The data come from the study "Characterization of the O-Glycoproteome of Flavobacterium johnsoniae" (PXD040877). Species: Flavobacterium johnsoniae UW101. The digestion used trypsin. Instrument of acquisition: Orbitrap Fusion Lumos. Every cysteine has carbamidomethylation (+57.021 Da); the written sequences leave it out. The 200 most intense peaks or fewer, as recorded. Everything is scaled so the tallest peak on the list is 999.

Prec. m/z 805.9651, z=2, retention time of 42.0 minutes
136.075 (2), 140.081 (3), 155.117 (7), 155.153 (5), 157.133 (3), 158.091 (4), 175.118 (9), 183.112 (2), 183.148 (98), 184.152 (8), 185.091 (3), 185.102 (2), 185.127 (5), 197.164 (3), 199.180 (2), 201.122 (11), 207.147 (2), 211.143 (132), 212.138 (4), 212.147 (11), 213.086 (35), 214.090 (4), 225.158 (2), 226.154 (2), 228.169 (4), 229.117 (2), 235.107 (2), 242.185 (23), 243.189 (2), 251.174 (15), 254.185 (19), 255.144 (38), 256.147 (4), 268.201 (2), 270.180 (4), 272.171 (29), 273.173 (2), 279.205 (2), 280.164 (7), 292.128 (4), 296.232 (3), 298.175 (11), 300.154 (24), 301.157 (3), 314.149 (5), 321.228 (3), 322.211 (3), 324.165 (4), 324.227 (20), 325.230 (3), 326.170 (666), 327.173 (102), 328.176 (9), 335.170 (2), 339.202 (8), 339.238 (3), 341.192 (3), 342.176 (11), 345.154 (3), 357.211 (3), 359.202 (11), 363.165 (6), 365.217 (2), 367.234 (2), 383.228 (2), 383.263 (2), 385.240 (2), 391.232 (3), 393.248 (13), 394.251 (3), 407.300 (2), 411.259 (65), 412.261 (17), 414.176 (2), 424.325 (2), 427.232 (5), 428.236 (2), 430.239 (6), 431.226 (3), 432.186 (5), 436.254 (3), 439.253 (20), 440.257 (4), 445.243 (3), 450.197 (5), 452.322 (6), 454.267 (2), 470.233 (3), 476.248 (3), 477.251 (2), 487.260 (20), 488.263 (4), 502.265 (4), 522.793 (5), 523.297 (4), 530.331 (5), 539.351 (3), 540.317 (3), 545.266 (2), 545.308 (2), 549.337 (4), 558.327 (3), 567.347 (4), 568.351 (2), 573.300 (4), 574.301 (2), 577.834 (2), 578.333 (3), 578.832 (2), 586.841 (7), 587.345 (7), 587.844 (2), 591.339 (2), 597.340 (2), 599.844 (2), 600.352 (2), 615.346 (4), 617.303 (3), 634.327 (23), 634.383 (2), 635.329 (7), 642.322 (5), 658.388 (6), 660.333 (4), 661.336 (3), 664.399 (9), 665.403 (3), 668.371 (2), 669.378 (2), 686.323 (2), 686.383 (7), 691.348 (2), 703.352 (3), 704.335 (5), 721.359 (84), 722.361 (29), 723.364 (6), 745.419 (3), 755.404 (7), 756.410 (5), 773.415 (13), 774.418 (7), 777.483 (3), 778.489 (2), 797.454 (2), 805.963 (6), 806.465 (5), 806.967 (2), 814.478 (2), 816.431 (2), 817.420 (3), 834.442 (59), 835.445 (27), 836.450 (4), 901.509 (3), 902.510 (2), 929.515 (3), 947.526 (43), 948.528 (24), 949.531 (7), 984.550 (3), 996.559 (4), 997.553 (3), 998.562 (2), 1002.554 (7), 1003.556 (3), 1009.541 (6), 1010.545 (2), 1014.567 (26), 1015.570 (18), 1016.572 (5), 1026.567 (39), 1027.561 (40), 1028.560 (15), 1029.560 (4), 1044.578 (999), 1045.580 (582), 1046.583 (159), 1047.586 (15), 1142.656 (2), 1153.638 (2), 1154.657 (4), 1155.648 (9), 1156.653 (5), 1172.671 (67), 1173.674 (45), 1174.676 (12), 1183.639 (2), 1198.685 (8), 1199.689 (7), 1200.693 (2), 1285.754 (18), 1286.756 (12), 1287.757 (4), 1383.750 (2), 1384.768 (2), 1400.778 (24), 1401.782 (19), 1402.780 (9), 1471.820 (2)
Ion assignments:
* 175.118 = y1
* 272.171 = y2
* 359.202 = y3
* 430.239 = y4
* 487.260 = y5
* 634.327 = y6
* 721.359 = y7
* 834.442 = y8
* 947.526 = y9
* 1044.578 = y10
* 522.793 = y10 2+
* 1172.671 = y11
* 586.841 = y11 2+
* 1285.754 = y12
* 1400.778 = y13
* 1471.820 = y14
* 211.143 = b2
* 326.170 = b3
* 439.253 = b4
* 567.347 = b5
* 664.399 = b6
* 777.483 = b7
* 158.091 = y1-NH3
* 255.144 = y2-NH3
* 341.192 = y3-H2O
* 342.176 = y3-NH3
* 470.233 = y5-NH3
* 617.303 = y6-NH3
* 703.352 = y7-H2O
* 704.335 = y7-NH3
* 816.431 = y8-H2O
* 817.420 = y8-NH3
* 929.515 = y9-H2O
* 1026.567 = y10-H2O
* 1027.561 = y10-NH3
* 1154.657 = y11-H2O
* 1155.648 = y11-NH3
* 577.834 = y11-H2O 2+
* 634.383 = y12-H2O 2+
* 1383.750 = y13-NH3
* 549.337 = b5-H2O
* 183.148 = a2
* 298.175 = a3
* 411.259 = a4
* 539.351 = a5
* 797.454 = p-NH3 2+
* 805.963 = p 2+
* 183.112 = int(IS-H2O)
* 185.091 = int(SP)
* 201.122 = int(IS)
* 226.154 = int(KP)
* 229.117 = int(DL)
* 235.107 = int(SF)
* 242.185 = int(LK)
* 292.128 = int(SFG)
* 300.154 = int(ADL)
* 324.227 = int(PLI)
* 339.238 = int(LKP)
* 357.211 = int(DLK)
* 363.165 = int(SFGA)
* 452.322 = int(LKPL)
* 454.267 = int(DLKP)
* 558.327 = int(PLISF)
* 615.346 = int(PLISFG)
* 184.152 = a2 iso1
* 212.147 = b2 iso1
* 243.189 = int(LK) iso1
* 256.147 = y2-NH3 iso1
* 273.173 = y2 iso1
* 301.157 = int(ADL) iso1
* 325.230 = int(PLI) iso1
* 327.173 = b3 iso1
* 328.176 = b3 iso2
* 412.261 = a4 iso1
* 440.257 = b4 iso1
* 488.263 = y5 iso1
* 523.297 = y10 2+ iso1
* 568.351 = b5 iso1
* 587.345 = y11 2+ iso1
* 587.844 = y11 2+ iso2
* 635.329 = y6 iso1
* 665.403 = b6 iso1
* 722.361 = y7 iso1
* 723.364 = y7 iso2
* 778.489 = b7 iso1
* 806.465 = p 2+ iso1
* 806.967 = p 2+ iso2
* 835.445 = y8 iso1
* 836.450 = y8 iso2
* 948.528 = y9 iso1
* 949.531 = y9 iso2
* 1028.560 = y10-NH3 iso1
* 1029.560 = y10-NH3 iso2
* 1045.580 = y10 iso1
* 1046.583 = y10 iso2
* 1047.586 = y10 iso3
* 1156.653 = y11-NH3 iso1
* 1173.674 = y11 iso1
* 1174.676 = y11 iso2
* 1286.756 = y12 iso1
* 1287.757 = y12 iso2
* 1401.782 = y13 iso1
* 1402.780 = y13 iso2
Candidates:
1. [Delta:H(2)C(2)]-LADLKPLISFGASPR: good, 90%
Modifications: an acetaldehyde adduct on the N-terminus | Mass error: -2.2 ppm | Share of listed intensity explained: 90% | Bond coverage: 14 of 14 | Observed mass: 1609.916 Da